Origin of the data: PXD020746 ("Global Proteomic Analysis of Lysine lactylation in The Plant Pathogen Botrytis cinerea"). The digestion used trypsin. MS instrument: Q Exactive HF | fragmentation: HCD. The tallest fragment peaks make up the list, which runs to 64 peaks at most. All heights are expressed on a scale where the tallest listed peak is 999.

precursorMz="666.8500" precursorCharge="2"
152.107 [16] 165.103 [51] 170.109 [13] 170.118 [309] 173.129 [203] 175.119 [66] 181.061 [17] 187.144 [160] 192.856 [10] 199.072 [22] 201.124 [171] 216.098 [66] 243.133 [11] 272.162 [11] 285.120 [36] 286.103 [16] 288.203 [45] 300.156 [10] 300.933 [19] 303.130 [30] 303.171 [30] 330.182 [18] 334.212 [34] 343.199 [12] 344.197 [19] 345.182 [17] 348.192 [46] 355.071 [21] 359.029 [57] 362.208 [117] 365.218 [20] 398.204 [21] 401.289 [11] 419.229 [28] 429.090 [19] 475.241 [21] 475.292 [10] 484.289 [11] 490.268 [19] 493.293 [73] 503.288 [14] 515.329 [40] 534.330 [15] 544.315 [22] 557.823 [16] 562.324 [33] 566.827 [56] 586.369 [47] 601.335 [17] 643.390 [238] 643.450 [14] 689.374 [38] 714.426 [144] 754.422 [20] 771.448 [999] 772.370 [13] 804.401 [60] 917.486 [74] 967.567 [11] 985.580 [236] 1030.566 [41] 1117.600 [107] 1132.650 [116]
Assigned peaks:
175.12 y1
199.07 b2-NH3
216.10 b2
285.12 b3-H2O
286.10 b3-NH3
303.13 b3
398.20 b4-H2O
475.24 y3
689.37 y4
804.40 y5
917.49 y6
1030.57 y7
1117.60 y8
What it could be:
#1 SQSLLDK[+86.0368]WNR | weak
Neutral mass: 1331.685 Da